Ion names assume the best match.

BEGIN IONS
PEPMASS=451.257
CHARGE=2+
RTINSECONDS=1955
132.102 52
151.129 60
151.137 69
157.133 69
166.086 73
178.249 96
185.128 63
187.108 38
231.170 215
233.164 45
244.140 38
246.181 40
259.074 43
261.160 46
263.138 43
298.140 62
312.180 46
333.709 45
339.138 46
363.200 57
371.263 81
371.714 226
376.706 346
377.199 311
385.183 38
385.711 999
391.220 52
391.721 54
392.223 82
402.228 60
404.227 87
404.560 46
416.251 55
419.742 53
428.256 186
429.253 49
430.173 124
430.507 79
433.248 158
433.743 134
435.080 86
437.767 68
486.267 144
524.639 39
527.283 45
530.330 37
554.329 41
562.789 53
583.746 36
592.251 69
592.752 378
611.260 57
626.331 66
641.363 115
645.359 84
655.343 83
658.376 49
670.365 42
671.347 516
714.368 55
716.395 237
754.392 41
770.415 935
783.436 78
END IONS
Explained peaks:
132.102: y1
231.170: y2
416.251: y4
658.376: y6
244.140: b2
486.267: b4
671.347: b6
770.415: b7
385.711: b7^2
527.283: y5-18
376.706: b7-18^2
377.199: b7-17^2
Rank 1: SRLEGQVL
Assignment confidence: 90%
Lower-ranked matches: n/a
Formula: C38H68N12O13 | Explained intensity: 47% | Protein match: Leucine-rich repeat flightless-interacting protein 2 (LRRFIP2, Q9Y608) | Observed mass: 900.499 Da | Order not fixed by the main ion series: S1-R2, L3-E4, G5-Q6

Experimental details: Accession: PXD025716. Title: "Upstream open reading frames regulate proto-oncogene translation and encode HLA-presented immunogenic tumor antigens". In terms of species, the sample is from Homo sapiens. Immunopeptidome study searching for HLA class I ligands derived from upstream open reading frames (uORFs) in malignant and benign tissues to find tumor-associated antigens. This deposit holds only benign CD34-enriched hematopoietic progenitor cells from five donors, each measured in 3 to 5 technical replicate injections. Experimental condition: material: CD34-enriched hematopoietic progenitor cells from mobilized blood; clinical group: benign (no hematological malignancy); extract: HLA class I peptides (W6/32 immunoaffinity); method: nano-LC-MS/MS, Orbitrap Fusion Lumos, CID, positive. Digestion: none; peptides measured without protease treatment. Dissociation method: CID.